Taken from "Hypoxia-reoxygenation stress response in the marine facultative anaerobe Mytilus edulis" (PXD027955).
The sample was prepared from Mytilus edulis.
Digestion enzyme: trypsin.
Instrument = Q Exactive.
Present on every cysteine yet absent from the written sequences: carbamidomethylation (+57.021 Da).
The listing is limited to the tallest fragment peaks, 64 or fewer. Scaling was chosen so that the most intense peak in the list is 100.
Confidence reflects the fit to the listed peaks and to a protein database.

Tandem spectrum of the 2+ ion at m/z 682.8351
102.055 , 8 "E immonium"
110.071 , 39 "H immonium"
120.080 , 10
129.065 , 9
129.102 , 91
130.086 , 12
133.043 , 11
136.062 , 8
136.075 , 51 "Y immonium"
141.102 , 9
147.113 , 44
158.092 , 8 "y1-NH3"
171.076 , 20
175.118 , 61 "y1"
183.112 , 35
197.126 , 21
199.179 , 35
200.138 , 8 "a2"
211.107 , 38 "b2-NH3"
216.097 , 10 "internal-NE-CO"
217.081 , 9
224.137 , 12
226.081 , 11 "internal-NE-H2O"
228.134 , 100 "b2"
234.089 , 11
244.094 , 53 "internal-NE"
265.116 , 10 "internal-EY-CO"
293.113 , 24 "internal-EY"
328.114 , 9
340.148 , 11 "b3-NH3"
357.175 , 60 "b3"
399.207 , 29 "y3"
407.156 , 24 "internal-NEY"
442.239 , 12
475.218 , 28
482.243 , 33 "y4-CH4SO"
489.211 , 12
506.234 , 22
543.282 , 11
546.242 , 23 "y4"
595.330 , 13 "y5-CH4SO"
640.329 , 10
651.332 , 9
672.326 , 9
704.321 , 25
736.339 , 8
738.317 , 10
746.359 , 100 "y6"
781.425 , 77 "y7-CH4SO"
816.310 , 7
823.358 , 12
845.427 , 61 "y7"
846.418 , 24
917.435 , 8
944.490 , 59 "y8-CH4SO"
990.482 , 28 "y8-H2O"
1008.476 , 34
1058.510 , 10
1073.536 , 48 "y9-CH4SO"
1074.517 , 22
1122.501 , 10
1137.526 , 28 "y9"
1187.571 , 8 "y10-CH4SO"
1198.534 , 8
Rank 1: LNEYVSLM[Oxidation]SHR, 0.99
Modifications: oxidation on M8
Molecular formula: C58H93N17O19S
Theoretical neutral mass: 1363.6554 Da
Mass error: +0.2 ppm
Intensity explained: 62%
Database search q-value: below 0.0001
Protein: GPAT3_4 (MEDL_2351, A0A8S3PYT2)
Protein positions: 209-219
Protein's organism: Mytilus edulis